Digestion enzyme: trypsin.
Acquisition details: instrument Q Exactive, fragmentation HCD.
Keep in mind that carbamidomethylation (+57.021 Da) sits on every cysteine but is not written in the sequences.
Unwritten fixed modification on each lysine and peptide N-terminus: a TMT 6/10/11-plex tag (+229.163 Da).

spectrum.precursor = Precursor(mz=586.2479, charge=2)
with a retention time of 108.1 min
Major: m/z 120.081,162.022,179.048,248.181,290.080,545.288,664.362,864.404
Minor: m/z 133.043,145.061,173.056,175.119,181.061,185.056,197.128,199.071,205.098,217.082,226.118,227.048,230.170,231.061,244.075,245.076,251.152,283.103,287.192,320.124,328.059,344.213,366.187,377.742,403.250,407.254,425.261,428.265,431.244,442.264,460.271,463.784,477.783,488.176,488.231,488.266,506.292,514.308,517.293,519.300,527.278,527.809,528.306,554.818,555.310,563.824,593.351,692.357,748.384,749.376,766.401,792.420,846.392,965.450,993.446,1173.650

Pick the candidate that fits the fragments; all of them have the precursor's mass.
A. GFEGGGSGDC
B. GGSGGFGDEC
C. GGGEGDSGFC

Chosen: B (GGSGGFGDEC). Matched b and y ions stand at 3 for A, 10 for B and 5 for C.

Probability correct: 99%
Ion assignments: 179.05 is y1, 287.19 is b1, 344.21 is b2, 431.24 is b3, 488.27 is b4, 545.29 is b5, 692.36 is b6, 749.38 is b7, 864.40 is b8, 993.45 is b9, 290.08 is y2-H2O, 527.28 is b5-H2O, 846.39 is b8-H2O, 403.25 is a3, 460.27 is a4, 517.29 is a5, 664.36 is a6, 965.45 is a9, 145.06 is int. GS, 173.06 is int. GD, 205.10 is int. GF, 217.08 is int. DE-CO, 245.08 is int. DE, 320.12 is int. FGD, 120.08 is F immonium, 133.04 is C(cam) immonium, 230.17 is cleaved tag